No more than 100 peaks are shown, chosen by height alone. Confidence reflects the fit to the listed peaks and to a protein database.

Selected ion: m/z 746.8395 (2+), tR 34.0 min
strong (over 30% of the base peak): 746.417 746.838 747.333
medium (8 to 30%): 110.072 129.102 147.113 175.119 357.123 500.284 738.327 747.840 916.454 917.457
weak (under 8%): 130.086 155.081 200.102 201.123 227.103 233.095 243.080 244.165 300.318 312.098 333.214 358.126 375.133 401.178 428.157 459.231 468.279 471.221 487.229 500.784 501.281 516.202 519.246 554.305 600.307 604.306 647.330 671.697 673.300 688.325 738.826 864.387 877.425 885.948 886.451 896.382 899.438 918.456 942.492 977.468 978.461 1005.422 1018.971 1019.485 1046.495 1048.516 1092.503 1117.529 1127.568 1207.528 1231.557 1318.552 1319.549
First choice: REDDTSGMLPTDR (confidence 90%)
PTMs: none; Chemical formula: C58H97N19O25S; Intensity explained: 49%; Backbone bonds with an ion: 5 of 12; From protein: LIM domain only 7 (Lmo7, A0AAQ4VMW3); Position in protein: 1443-1455; Taxon: Mus musculus; Order not shown by the fragments: R1-E2, T5-L9, P10-D12
Annotated peaks:
175.119,y1
401.178,b3
471.221,y4-NH3
516.202,b4
738.327,parent-NH3^2
738.826,parent-NH3^2 iso1
746.838,parent^2
747.333,parent^2 iso1
747.840,parent^2 iso2
977.468,y9
1005.422,b9
1092.503,y10
1207.528,y11
1318.552,b12
1319.549,b12 iso1

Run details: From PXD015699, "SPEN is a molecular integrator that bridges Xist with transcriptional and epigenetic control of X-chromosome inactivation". The analysed material came from Mus musculus. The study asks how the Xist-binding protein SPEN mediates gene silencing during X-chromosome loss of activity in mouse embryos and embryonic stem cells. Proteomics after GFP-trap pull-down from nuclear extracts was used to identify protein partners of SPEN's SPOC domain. Recorded for this sample: material: nuclear extract; extract: GFP-trap immunoprecipitate. Cleaved with trypsin. The instrument was Q Exactive HF-X, and the fragmentation method was HCD.